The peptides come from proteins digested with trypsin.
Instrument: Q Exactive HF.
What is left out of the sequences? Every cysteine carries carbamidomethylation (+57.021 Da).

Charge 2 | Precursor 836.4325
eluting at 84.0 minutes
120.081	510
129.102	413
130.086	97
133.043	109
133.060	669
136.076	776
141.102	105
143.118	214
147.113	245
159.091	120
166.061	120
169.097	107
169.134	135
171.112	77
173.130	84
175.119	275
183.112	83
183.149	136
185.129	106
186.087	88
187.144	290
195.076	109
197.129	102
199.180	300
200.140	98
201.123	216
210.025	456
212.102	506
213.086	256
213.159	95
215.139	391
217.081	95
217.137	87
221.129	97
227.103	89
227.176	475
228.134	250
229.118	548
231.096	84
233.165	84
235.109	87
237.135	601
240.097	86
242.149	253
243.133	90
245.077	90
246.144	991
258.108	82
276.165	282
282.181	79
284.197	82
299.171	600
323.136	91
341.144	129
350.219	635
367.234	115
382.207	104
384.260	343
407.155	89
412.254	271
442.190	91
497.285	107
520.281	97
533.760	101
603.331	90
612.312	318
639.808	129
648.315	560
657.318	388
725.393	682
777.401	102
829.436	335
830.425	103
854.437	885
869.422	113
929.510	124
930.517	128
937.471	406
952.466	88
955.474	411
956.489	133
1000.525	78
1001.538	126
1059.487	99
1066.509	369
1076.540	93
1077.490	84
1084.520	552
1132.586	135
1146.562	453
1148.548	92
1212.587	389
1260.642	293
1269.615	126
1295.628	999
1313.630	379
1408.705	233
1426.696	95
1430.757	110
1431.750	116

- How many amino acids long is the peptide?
  Its length is 14 residues.

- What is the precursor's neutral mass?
  The value is 1670.850 Da, the product of (m/z − 1.00728) and 2.

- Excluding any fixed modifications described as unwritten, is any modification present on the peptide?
  No, none to report.

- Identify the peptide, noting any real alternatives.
  1. VHLFDIETEQTILN (confidence 99%)

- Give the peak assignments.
  133.06 = y1 +N; 246.14 = y2 +L; 237.14 = b2 +VH; 350.22 = b3 +L; 497.29 = b4 +F; 612.31 = b5 +D; 725.39 = b6 +I; 854.44 = b7 +E; 955.47 = b8 +T; 1084.52 = b9 +E; 1212.59 = b10 +Q; 1313.63 = b11 +T; 657.32 = b11²⁺; 228.13 = y2-H2O; 229.12 = y2-NH3; 937.47 = b8-H2O; 1066.51 = b9-H2O; 533.76 = b9-H2O²⁺; 1295.63 = b11-H2O; 648.32 = b11-H2O²⁺; 1408.71 = b12-H2O; 187.14 = TI-CO internal; 197.13 = TI-H2O internal; 199.18 = IL-CO internal; 213.09 = ET-H2O internal; 215.14 = TI internal; 227.18 = IL internal; 231.10 = ET internal; 240.10 = EQ-H2O internal; 243.13 = IE internal; 258.11 = EQ internal; 120.08 = imm F

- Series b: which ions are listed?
  b2, b3, b4, b5, b6, b7, b8, b9, b10 and b11.